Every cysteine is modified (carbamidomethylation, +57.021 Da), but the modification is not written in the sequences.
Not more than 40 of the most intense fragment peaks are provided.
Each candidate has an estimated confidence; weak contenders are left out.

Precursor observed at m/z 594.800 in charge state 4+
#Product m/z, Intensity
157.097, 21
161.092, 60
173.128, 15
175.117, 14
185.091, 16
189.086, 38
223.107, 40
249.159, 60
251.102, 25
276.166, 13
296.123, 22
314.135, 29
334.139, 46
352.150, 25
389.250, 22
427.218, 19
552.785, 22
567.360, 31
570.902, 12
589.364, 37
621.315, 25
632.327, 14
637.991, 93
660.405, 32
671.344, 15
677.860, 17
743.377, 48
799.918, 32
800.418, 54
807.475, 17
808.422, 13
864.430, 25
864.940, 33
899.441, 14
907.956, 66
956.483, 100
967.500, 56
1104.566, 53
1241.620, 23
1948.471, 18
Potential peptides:
1. TSYLPSEIMLHHCFASLLTR, 99%
Modified residues: only the fixed ones | Molecular formula: C106H166N28O30S2 | Monoisotopic mass: 2375.1766 Da | Intensity explained: 88% | Order not fixed by the main ion series: T1-S2, S16-L17
Fragment ions: 157.097 -> internal-PS-CO, 161.092 -> a2, 175.117 -> y1, 185.091 -> internal-PS, 189.086 -> b2, 223.107 -> internal-SY-CO, 251.102 -> internal-SY, 276.166 -> y2, 296.123 -> internal-PSE-H2O, 314.135 -> internal-PSE, 334.139 -> b3-H2O, 352.150 -> b3, 389.250 -> y3, 427.218 -> internal-LPSE, 552.785 -> y9++, 589.364 -> y5, 621.315 -> y10++, 637.991 -> y16+++, 660.405 -> y6, 671.344 -> internal-PSEIML, 677.860 -> y11++, 743.377 -> y12++, 799.918 -> y13++, 800.418 -> y13++ M+1, 807.475 -> y7, 864.430 -> y14++, 864.940 -> y14++ M+1, 899.441 -> y15-NH3++, 907.956 -> y15++, 956.483 -> y16++, 967.500 -> y8, 1104.566 -> y9, 1241.620 -> y10

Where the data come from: Material from Homo sapiens was analysed. Sample conditions: material: retinal pigment epithelium, organelle-enriched fraction; clinical group: early AMD (Minnesota Grading System stage 2). Proteins were cut into peptides with trypsin. The data come from Orbitrap Fusion Lumos.